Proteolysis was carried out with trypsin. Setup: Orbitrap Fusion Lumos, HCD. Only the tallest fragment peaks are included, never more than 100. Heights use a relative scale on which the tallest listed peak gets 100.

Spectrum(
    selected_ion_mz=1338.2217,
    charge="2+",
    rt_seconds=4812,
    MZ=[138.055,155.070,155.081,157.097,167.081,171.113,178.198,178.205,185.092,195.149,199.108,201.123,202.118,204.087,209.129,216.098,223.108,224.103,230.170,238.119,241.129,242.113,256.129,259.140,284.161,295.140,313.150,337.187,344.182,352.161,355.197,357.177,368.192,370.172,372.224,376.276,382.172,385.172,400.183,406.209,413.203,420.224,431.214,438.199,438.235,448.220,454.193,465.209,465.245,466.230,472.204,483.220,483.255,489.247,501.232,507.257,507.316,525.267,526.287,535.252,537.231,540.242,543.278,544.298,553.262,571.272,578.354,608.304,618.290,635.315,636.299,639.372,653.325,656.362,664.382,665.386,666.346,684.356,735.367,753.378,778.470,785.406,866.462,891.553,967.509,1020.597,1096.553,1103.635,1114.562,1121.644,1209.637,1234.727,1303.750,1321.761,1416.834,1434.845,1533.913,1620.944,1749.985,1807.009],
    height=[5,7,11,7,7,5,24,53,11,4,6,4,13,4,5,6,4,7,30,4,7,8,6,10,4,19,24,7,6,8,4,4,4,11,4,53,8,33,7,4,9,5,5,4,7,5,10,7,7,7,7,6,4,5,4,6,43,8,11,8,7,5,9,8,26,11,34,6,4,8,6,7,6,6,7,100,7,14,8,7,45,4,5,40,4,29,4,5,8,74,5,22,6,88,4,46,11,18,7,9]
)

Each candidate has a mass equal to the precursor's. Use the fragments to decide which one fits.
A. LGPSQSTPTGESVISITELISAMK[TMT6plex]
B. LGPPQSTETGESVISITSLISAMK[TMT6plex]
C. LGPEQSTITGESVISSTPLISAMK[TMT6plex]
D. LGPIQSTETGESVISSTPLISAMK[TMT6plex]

Candidate A: LGPSQSTPTGESVISITELISAMK[TMT6plex].

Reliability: 99%
Peak assignments: 155.08 (int. GP), 157.10 (int. PS-CO), 167.08 (int. PS-H2O), 171.11 (b2), 185.09 (int. PS), 199.11 (int. TP), 201.12 (int. IS), 216.10 (int. SQ), 224.10 (int. GPS-H2O), 230.17 (intact tag), 238.12 (int. PTG-H2O), 242.11 (int. GPS), 256.13 (int. PTG), 295.14 (int. PSQ-H2O), 313.15 (int. PSQ), 337.19 (b4-H2O), 344.18 (int. ITE), 355.20 (b4), 357.18 (int. TPTG), 370.17 (int. GPSQ), 376.28 (y1), 385.17 (int. PTGE), 400.18 (int. PSQS), 431.21 (int. SITE), 465.25 (b5-H2O), 466.23 (b5-NH3), 472.20 (int. PTGES), 483.26 (b5), 501.23 (int. PSQST), 507.32 (y2), 553.26 (b6-NH3), 571.27 (int. PTGESV), 578.35 (y3), 653.33 (b7-H2O), 665.39 (y4), 778.47 (y5), 891.55 (y6), 1020.60 (y7), 1103.64 (y8-H2O), 1121.64 (y8), 1234.73 (y9), 1303.75 (y10-H2O), 1321.76 (y10), 1416.83 (y11-H2O), 1434.85 (y11), 1533.91 (y12), 1620.94 (y13), 1749.99 (y14), 1807.01 (y15)